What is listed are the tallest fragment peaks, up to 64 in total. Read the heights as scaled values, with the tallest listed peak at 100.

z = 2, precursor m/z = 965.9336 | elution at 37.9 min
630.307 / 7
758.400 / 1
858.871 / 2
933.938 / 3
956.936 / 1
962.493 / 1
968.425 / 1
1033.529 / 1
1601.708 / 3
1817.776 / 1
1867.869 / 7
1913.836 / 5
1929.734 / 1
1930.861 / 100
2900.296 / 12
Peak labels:
| m/z | ion |
|---|---|
| 630.307 | y5 |
| 758.400 | y6 |
| 962.493 | y8 |
| 1033.529 | y9 |
| 1601.708 | y13 |
| 858.871 | y14++ |
| 1817.776 | y15 |
| 933.938 | precursor-CH4SO++ |
| 956.936 | precursor-H2O++ |
| 1930.861 | precursor |
Leading candidate: ITDNM(ox)FC(cam)AGFKPEEQK
Match probability: 90%
Modifications: oxidation on M5 and carbamidomethylation on C7
Error: -3.9 ppm
Explained intensity: 82%
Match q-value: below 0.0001
Neutral mass: 1929.853 Da
Stretches of unproven order: N4-C7, G9-F10, P12-K16

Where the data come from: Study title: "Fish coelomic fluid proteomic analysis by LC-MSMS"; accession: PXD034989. The proteins were cleaved with trypsin. Acquisition instrument: timsTOF Pro.